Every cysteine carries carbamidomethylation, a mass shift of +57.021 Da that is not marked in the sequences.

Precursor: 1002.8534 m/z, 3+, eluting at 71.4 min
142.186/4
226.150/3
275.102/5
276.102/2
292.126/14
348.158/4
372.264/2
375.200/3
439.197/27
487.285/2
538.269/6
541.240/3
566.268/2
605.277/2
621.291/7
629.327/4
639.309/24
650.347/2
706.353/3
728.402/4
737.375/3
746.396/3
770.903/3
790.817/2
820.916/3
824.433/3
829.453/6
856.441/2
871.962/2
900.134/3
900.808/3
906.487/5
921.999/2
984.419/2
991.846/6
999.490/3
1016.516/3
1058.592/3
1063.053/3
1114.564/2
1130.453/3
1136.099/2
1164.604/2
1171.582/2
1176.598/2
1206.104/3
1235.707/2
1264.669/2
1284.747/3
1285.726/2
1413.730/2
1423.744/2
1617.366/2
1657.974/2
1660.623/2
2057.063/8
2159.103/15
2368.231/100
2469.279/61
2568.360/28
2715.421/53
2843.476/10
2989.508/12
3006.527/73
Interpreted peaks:
mz,ion
275.102,b(2)-NH3
292.126,b(2)
372.264,y(3)
375.200,int. QFV
439.197,b(3)
487.285,y(4)
538.269,b(4)
621.291,b(5)-H2O
629.327,int. PLTSMV
639.309,b(5)
706.353,y(13)^2+
820.916,y(15)^2+
1136.099,y(21)^2+
1413.730,y(26)-NH3^2+
2057.063,y(19)
2368.231,y(22)
2469.279,y(23)
2568.360,y(24)
2715.421,y(25)
2843.476,y(26)
3006.527,p
Candidate: YQFVTPLTSMVVTKPQEGDVEVADKPK
P(correct): 0.90
Competing matches: none found
Formula: C135H216N32O43S; Calculated mass: 3005.5420 Da; Precursor error: -1.2 ppm; Precursor neutral mass: 3005.538 Da

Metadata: Digestion protease: trypsin. MS/MS acquired on timsTOF Pro.